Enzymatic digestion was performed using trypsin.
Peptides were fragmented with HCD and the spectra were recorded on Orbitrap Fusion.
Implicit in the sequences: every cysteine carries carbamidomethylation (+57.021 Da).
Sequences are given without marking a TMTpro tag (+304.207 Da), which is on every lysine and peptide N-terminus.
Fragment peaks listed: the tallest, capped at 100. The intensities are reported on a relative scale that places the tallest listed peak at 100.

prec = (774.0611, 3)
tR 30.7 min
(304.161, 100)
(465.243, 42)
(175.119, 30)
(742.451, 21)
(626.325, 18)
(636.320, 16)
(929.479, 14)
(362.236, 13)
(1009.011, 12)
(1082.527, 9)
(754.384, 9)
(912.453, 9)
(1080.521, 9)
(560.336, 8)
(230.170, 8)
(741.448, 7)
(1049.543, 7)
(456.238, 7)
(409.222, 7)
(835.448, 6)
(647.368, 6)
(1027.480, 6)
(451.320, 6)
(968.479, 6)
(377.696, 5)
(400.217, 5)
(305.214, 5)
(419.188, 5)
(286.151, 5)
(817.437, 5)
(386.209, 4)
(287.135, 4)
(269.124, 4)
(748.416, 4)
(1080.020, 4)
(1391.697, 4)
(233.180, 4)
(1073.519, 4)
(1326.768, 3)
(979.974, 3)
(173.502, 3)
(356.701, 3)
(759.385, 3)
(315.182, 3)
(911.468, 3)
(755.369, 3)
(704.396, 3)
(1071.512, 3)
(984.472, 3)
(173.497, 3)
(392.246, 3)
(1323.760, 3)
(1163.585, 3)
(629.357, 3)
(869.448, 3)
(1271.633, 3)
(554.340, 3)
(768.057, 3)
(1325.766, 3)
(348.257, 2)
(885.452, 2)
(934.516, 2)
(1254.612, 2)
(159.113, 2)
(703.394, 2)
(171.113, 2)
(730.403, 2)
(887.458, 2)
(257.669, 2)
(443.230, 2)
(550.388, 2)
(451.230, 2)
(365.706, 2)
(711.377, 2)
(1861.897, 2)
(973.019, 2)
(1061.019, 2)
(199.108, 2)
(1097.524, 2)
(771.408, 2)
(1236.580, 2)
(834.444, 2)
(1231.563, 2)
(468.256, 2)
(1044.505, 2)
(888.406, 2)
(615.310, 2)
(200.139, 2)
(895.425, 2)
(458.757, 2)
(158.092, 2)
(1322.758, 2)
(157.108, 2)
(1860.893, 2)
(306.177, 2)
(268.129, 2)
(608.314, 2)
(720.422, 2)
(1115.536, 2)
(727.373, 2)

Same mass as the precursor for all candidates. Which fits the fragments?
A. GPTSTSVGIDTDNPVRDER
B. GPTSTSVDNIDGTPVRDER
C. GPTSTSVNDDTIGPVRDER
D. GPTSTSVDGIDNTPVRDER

Option B. The b and y ion matches total 17 for A, 22 for B, 16 for C and 18 for D.

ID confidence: 99%
Assigned peaks:
157.108,y1-H2O+
158.092,y1-NH3+
171.113,int(PT-CO)
175.119,y1+
199.108,int(PT)
286.151,y2-H2O+
287.135,y2-NH3+
304.161,y2+
305.214,tag ion
362.236,b1+
377.696,y6-NH3++
386.209,y6++
419.188,y3+
456.238,y8-H2O++
465.243,y8++
468.256,int(PVRD)
560.336,b3+
629.357,b4-H2O+
636.320,y11++
647.368,b4+
720.422,a5+
730.403,b5-H2O+
748.416,b5+
754.384,y6-NH3+
768.057,prec-H2O+++
771.408,y6+
817.437,b6-H2O+
835.448,b6+
911.468,y8-H2O+
912.453,y8-NH3+
929.479,y8+
934.516,b7+
979.974,y18++
1009.011,b17++
1027.480,y9-NH3+
1044.505,y9+
1049.543,b8+
1163.585,b9+
1254.612,y11-NH3+
1271.633,y11+
1391.697,b11+
1861.897,y17+